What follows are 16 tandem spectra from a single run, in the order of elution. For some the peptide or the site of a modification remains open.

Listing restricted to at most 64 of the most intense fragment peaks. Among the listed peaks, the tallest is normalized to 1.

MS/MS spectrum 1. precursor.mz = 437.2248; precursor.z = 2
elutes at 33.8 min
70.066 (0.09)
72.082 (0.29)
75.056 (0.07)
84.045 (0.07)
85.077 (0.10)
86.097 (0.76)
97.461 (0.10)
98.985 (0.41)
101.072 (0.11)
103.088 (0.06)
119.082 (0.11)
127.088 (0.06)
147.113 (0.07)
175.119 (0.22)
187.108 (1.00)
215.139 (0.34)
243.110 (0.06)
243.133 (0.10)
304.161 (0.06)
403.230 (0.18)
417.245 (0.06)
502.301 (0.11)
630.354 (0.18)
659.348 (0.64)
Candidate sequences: unassigned

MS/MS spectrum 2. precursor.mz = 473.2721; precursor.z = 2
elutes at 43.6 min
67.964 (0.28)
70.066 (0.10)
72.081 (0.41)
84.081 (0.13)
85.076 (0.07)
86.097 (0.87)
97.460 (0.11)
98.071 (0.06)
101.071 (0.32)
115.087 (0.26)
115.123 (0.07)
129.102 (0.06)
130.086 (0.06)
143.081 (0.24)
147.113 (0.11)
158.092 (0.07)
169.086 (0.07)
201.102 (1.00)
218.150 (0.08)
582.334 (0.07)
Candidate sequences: no confident match

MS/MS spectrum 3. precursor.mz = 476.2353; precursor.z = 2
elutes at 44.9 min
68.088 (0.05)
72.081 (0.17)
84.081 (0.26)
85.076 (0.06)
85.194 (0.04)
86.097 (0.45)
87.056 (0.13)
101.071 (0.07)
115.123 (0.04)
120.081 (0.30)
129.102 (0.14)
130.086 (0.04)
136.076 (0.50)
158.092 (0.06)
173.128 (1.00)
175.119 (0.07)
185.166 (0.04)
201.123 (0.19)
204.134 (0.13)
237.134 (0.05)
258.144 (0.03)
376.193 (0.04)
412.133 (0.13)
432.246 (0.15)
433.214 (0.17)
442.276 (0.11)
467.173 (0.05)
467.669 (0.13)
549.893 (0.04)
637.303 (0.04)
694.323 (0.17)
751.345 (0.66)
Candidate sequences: not identified

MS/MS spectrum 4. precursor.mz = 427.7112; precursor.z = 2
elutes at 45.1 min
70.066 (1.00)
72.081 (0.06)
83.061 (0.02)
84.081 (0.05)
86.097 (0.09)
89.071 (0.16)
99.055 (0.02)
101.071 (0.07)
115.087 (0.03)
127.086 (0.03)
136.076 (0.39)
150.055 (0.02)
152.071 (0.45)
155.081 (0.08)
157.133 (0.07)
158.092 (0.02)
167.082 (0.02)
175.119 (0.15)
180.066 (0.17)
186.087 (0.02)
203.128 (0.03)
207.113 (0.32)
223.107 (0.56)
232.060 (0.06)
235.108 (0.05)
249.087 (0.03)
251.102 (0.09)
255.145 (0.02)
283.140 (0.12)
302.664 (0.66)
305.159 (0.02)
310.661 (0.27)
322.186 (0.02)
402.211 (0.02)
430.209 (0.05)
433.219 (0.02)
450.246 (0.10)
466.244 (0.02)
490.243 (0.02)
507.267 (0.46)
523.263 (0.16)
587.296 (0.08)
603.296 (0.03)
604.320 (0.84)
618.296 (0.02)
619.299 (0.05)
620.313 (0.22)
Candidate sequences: no peptide assigned

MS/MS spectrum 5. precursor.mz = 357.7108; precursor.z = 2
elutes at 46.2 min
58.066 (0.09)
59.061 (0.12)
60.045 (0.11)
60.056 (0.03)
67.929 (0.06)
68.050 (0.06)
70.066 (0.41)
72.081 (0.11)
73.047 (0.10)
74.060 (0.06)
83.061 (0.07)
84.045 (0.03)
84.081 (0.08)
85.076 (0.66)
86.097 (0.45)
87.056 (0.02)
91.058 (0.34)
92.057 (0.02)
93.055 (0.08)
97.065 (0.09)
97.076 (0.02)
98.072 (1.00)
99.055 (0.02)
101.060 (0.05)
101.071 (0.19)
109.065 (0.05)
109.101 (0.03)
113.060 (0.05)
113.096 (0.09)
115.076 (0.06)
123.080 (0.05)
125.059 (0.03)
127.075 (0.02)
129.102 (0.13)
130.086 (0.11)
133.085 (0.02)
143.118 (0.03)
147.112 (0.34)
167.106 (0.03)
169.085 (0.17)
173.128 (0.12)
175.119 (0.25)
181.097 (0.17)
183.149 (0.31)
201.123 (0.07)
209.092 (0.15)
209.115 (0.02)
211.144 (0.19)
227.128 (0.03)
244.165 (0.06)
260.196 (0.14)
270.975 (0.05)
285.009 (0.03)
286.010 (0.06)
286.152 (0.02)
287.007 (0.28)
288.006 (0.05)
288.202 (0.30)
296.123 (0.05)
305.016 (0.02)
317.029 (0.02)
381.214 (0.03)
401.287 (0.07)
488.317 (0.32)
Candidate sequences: unknown

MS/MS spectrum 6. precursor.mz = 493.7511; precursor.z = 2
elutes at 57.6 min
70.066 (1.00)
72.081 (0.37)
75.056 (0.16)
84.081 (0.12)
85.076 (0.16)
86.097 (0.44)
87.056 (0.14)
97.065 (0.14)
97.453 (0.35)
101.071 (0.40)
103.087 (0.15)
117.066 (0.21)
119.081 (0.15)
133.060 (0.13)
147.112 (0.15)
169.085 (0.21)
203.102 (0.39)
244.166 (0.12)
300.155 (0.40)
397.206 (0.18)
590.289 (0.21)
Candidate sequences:
- QALNYPPPS [0.60]
Ions assigned: 70.066 -> immonium P, 86.097 -> immonium L/I, 87.056 -> immonium N, 101.071 -> a1, 203.102 -> y2, 300.155 -> y3, 397.206 -> y4, 590.289 -> b5

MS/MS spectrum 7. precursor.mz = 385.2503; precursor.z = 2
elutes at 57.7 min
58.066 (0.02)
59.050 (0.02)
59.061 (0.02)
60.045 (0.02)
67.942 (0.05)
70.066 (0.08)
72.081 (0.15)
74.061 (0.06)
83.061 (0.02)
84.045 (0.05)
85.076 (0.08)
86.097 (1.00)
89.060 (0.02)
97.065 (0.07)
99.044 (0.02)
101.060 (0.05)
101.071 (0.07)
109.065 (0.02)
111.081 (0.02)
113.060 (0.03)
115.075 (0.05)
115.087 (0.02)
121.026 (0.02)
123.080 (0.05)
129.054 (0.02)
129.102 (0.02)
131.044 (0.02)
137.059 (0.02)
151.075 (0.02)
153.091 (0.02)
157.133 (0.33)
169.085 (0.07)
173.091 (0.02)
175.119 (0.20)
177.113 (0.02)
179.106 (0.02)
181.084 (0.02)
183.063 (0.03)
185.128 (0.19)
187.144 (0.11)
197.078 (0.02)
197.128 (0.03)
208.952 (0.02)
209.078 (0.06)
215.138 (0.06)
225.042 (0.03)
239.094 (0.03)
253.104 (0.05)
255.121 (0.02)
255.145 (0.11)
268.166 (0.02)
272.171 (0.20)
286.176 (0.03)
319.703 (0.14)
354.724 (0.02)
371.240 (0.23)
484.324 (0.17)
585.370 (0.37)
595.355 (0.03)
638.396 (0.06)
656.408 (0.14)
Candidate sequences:
- LATLVPR [0.90]
Ions assigned: 70.066 -> immonium P, 72.081 -> immonium V, 74.061 -> immonium T, 86.097 -> immonium L/I, 157.133 -> a2, 173.091 -> internal AT, 175.119 -> y1, 185.128 -> b2, 187.144 -> internal TL-CO, 197.128 -> internal VP, 215.138 -> internal TL, 255.145 -> y2-NH3, 268.166 -> b3-H2O, 272.171 -> y2, 286.176 -> b3, 319.703 -> y6-H2O(2+), 371.240 -> y3, 484.324 -> y4, 585.370 -> y5, 638.396 -> y6-H2O, 656.408 -> y6

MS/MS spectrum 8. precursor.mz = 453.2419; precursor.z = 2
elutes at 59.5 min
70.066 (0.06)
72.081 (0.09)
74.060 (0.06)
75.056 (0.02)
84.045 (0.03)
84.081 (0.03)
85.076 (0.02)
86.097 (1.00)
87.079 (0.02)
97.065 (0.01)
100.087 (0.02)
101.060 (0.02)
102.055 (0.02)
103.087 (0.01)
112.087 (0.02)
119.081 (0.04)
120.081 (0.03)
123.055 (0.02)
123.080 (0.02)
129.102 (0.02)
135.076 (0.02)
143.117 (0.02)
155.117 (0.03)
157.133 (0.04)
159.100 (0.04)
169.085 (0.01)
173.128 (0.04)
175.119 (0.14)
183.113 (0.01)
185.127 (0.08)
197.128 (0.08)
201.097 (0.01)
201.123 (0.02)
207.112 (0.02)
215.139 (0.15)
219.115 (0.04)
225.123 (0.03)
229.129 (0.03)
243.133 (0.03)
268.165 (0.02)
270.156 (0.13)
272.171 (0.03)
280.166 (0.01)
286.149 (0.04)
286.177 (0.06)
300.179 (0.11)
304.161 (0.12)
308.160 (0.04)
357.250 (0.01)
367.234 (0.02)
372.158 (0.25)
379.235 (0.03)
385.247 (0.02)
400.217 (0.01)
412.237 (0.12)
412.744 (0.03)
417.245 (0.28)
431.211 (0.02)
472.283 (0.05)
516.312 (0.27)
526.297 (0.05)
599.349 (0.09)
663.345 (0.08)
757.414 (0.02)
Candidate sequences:
- ELM[Oxidation]VLER [0.90]
Ions assigned: 72.081 -> immonium V, 84.045 -> immonium E-H2O, 86.097 -> immonium L/I, 102.055 -> a1, 112.087 -> immonium R-NH3, 175.119 -> y1, 215.139 -> a2, 225.123 -> b2-H2O, 243.133 -> b2, 286.149 -> y2-H2O, 304.161 -> y2, 372.158 -> b3-H2O, 400.217 -> y3-NH3, 417.245 -> y3, 516.312 -> y4, 599.349 -> y5-CH4SO, 663.345 -> y5

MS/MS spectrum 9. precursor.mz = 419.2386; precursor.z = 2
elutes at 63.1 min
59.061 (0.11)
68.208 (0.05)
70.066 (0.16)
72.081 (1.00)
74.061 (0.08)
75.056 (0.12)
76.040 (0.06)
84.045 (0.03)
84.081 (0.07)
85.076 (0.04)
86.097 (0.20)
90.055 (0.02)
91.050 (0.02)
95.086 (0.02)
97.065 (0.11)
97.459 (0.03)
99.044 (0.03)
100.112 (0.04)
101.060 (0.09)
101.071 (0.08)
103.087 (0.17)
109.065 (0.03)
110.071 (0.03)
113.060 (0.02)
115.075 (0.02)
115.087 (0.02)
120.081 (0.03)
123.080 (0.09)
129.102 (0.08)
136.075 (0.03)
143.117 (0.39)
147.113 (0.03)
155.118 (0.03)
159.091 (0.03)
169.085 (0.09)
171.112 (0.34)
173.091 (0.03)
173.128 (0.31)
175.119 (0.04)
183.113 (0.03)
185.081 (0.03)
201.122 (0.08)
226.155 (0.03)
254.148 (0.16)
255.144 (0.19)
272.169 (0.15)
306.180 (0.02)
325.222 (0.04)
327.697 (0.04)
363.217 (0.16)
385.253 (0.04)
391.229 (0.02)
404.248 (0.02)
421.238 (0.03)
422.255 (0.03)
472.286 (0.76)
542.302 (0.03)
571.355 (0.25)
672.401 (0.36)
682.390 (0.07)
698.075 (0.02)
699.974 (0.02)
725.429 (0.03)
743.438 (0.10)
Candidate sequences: no reliable match

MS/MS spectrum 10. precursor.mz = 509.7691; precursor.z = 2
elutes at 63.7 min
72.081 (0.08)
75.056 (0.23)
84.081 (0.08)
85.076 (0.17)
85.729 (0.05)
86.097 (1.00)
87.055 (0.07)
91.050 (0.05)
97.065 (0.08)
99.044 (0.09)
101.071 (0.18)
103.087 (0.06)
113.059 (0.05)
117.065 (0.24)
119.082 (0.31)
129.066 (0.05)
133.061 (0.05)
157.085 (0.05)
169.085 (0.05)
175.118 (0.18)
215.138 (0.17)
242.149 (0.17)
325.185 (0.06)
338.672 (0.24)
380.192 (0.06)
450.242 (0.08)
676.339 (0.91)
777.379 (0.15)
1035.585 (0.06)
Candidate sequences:
- AGLTPEQFR [0.85]
Ions assigned: 86.097 -> immonium L/I, 101.071 -> a2, 129.066 -> b2, 175.118 -> y1, 215.138 -> internal LT, 242.149 -> b3, 325.185 -> b4-H2O, 338.672 -> y5(2+), 380.192 -> y6-H2O(2+), 450.242 -> y3, 676.339 -> y5, 777.379 -> y6

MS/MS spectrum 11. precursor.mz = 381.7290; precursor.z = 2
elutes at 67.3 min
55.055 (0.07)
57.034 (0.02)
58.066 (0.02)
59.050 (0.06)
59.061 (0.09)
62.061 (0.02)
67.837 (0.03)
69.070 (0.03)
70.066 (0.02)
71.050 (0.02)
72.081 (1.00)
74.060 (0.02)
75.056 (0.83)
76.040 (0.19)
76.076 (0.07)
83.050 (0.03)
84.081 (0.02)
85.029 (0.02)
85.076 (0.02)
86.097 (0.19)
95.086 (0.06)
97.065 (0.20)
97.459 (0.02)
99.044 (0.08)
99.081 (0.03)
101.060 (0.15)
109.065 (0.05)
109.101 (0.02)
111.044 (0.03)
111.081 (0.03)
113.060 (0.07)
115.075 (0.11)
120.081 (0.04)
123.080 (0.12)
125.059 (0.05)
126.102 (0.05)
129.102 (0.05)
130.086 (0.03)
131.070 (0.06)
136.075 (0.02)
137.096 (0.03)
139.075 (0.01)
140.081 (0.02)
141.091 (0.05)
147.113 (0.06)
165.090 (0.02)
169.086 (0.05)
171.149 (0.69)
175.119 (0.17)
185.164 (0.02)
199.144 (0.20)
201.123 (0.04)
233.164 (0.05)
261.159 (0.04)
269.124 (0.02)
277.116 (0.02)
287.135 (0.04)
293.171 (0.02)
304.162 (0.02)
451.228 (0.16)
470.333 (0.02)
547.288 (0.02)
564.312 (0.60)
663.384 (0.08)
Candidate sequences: unassigned

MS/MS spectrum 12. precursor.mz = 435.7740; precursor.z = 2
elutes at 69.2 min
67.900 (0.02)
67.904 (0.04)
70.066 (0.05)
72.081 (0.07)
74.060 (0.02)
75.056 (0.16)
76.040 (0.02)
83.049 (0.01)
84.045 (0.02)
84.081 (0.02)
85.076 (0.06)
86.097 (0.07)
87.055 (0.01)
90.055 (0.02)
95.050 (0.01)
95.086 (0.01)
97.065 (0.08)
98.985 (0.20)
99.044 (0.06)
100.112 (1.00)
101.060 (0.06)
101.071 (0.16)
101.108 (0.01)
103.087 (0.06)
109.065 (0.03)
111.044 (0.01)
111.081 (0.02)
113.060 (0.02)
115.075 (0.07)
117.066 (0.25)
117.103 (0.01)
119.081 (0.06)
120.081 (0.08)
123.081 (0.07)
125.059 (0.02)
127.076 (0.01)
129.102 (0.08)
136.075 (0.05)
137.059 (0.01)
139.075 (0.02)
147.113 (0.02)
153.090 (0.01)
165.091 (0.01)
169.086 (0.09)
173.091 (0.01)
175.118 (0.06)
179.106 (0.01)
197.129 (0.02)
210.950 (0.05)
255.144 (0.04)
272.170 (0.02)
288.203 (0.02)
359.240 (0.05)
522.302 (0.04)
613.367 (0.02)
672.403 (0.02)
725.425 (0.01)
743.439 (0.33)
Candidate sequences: none found

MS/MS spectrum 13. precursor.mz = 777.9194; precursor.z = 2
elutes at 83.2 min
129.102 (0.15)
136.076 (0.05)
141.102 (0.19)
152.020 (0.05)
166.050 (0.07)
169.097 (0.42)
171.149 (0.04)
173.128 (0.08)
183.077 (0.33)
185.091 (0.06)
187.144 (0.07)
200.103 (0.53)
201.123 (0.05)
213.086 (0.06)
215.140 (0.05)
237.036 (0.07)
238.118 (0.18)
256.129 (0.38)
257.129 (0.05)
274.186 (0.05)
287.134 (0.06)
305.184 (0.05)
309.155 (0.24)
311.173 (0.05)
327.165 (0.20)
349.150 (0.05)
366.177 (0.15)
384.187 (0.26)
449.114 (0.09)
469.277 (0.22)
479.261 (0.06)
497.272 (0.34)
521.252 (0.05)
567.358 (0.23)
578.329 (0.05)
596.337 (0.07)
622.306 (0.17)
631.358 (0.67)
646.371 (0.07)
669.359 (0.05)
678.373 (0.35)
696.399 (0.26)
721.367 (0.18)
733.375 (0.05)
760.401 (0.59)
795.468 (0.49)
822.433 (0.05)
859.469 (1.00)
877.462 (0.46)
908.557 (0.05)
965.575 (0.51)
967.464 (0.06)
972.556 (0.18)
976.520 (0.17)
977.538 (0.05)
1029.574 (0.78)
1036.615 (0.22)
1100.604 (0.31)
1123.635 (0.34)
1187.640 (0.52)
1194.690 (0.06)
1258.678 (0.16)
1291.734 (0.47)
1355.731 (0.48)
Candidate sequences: unidentified

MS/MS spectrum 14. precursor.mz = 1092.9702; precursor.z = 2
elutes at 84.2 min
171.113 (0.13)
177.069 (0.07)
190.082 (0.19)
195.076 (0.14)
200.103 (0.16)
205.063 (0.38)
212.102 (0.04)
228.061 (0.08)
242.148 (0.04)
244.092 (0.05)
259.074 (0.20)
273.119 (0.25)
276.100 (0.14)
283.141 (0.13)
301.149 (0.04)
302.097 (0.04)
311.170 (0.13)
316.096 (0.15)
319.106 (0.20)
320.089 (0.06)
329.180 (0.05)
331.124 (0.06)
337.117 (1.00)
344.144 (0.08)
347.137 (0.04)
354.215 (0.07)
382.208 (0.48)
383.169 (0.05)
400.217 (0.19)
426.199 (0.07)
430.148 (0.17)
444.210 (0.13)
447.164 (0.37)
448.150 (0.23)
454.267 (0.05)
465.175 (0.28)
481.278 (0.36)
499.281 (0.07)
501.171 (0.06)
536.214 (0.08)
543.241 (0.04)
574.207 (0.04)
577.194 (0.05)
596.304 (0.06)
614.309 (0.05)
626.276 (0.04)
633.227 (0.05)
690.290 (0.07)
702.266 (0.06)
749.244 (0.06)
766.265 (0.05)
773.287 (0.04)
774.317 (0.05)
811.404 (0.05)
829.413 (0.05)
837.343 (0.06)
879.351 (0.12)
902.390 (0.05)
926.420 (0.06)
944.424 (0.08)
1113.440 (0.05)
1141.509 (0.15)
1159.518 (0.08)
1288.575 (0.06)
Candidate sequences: no reliable match

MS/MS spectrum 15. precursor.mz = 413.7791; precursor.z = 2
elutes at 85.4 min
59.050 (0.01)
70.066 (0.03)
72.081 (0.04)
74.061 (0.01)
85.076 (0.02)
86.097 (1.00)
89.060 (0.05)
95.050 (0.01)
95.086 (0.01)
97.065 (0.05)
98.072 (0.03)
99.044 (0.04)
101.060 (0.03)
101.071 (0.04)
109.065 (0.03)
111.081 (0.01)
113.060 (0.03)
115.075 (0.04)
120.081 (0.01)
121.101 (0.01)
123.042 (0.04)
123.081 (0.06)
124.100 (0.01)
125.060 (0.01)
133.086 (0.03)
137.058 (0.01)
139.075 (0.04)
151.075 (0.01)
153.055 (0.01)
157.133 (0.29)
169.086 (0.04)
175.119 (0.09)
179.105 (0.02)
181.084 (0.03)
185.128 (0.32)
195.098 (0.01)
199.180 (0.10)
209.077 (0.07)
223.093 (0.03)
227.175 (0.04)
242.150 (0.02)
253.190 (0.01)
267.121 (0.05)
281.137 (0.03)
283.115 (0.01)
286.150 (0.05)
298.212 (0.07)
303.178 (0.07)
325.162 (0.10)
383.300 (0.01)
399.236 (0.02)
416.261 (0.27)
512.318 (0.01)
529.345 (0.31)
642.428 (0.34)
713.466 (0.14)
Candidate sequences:
- LALLLQR [0.95]
Ions assigned: 86.097 -> immonium L/I, 101.071 -> immonium Q, 157.133 -> a2, 175.119 -> y1, 185.128 -> b2, 199.180 -> internal LL-CO, 227.175 -> internal LL, 242.150 -> internal LQ, 286.150 -> y2-NH3, 298.212 -> b3, 303.178 -> y2, 399.236 -> y3-NH3, 416.261 -> y3, 512.318 -> y4-NH3, 529.345 -> y4, 642.428 -> y5, 713.466 -> y6

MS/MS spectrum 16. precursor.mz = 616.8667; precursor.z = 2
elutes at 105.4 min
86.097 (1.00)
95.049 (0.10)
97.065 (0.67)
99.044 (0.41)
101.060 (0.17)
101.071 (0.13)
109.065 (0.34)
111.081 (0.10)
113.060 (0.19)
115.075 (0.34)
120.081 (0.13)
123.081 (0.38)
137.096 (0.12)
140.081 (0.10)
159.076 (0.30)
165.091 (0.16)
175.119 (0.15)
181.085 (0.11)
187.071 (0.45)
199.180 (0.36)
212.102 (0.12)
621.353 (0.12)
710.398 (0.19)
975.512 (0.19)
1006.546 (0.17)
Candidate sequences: not identified

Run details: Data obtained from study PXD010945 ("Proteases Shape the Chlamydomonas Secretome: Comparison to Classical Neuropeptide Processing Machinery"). The biological source of the sample is Chlamydomonas reinhardtii. Soluble secretome of mating Chlamydomonas reinhardtii gametes (plus and minus mixed) was analysed to find proteases and cleaved extracellular matrix proteins such as pherophorins. Proteins were fractionated by SDS-PAGE gel slices and identified by LC-MS/MS. Runs are replicate secretome preparations without a comparison between conditions. Conditions of this sample: material: soluble secretome of mating gametes; extract: SDS-PAGE gel slice, tryptic digest. Proteolysis: trypsin. These spectra were measured on Orbitrap Fusion.